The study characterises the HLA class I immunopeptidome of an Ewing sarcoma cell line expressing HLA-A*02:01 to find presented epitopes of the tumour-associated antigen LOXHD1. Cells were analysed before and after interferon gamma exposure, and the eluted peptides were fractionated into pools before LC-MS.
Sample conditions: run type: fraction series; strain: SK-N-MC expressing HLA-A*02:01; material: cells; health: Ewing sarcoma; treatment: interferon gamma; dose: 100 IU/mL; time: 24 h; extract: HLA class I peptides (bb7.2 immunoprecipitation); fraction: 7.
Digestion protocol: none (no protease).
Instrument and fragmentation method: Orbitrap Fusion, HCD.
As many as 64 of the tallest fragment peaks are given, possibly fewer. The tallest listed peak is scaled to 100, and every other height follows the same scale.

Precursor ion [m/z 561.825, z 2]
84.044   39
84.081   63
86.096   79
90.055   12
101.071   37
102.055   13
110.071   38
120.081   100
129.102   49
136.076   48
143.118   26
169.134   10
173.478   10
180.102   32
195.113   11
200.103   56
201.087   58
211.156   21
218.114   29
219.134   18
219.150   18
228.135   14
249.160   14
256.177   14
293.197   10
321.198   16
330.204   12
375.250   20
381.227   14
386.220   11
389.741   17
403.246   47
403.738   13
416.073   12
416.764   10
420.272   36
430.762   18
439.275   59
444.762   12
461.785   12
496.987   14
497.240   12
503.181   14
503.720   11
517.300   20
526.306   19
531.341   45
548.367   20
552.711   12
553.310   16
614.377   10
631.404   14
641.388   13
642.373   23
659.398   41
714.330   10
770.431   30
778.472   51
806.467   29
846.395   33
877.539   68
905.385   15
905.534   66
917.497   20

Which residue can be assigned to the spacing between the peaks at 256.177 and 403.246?
Difference 147.069, in line with phenylalanine (F) (residue mass 147.068).

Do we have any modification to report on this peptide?
No modification to report.

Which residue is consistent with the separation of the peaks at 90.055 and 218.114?
It works out to 128.059, which fits glutamine (Q) (residue mass 128.059).

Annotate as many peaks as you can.
ion	m/z
y1 +A	90.055
y2 +Q	218.114
b2 +RV	256.177
b3 +F	403.246
b4 +K	531.341
b5 +Q	659.398
b5++	330.204
b6 +F	806.467
b6++	403.738
b7 +V	905.534
b8++ +Q	517.300
y2-H2O	200.103
y2-NH3	201.087
b3-NH3	386.220
b5-H2O	641.388
b5-NH3	642.373
b5-H2O++	321.198
b7-NH3++	444.762
a3	375.250
a5	631.404
a6	778.472
a7	877.539
precursor-NH3++	553.310
immonium Q-NH3	84.044
immonium K-NH3	84.081
immonium Q	101.071
immonium F	120.081

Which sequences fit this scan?
RVFKQFVQA, probability 99%

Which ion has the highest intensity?
m/z 120.081, ion immonium F, the immonium ion of phenylalanine.